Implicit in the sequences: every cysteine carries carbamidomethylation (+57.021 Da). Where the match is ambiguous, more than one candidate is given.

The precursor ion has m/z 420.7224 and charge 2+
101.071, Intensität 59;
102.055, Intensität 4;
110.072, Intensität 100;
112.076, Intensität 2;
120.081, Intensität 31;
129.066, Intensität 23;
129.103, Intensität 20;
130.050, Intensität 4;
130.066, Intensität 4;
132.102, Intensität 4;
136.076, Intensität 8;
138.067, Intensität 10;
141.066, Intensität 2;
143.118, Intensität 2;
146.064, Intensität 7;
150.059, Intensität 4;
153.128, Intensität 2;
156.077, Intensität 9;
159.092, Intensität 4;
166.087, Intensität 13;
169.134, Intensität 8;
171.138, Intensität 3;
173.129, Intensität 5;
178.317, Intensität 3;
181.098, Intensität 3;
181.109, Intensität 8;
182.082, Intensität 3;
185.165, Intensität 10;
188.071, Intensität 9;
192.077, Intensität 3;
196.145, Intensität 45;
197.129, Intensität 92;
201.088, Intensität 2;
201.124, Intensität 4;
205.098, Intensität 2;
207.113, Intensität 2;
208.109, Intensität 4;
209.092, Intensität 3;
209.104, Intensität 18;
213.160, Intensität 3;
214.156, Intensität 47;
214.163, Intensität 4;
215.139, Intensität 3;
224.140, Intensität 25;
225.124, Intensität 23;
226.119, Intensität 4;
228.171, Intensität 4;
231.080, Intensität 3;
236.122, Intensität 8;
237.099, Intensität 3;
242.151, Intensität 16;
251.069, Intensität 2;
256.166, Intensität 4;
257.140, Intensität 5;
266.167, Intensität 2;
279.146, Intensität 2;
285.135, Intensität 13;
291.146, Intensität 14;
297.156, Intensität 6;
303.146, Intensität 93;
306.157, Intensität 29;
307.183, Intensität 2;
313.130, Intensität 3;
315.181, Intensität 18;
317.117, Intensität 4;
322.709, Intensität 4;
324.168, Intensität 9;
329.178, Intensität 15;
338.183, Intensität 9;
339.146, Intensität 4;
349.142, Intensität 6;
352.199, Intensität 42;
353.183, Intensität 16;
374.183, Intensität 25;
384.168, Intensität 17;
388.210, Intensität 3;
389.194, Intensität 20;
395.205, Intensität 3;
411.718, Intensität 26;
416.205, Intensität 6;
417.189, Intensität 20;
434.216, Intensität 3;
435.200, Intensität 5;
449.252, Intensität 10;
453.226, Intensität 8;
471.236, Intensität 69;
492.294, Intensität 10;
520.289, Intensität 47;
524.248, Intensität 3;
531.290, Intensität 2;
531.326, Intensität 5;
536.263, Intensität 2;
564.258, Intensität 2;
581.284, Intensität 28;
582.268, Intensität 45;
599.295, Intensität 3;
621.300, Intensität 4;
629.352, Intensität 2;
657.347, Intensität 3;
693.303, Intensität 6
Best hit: QIQPAHF, probability 99%
Elemental formula: C39H57N11O10; Calculated monoisotopic mass: 839.4290 Da; Share of listed intensity explained: 60%; Cleavages seen: 5 of 6; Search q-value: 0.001; Taxon: Homo sapiens; Neutral mass: 839.430 Da; Order not fixed by the main ion series: Q1-I2
Annotated peaks: {"imm H": 110.07, "y2": 303.15, "y4": 471.24, "a1": 101.07, "a2": 214.16, "b5-18": 520.29, "y5-17": 582.27, "b3-18": 352.20, "imm F": 120.08, "internal PAH": 306.16, "parent-18(2+)": 411.72, "y3": 374.18, "b2-18": 224.14, "b2-17": 225.12, "internal AH": 209.10, "b2": 242.15, "b3-17": 353.18, "b6-18(2+)": 329.18, "y2-18": 285.14, "y1": 166.09, "b4-18": 449.25, "b6(2+)": 338.18, "y4-18": 453.23, "y4(2+)": 236.12, "internal AH-28": 181.11, "internal QPA": 297.16, "internal QP": 226.12, "b6-18": 657.35, "internal QPAH": 434.22, "y5": 599.30}

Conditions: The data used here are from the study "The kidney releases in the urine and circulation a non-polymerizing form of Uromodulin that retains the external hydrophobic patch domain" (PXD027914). The sample derives from Homo sapiens. Sample details: method: Orbitrap Fusion Lumos, chymotrypsin digest, EThcD. The proteins were cleaved with chymotrypsin. Dissociation method: HCD.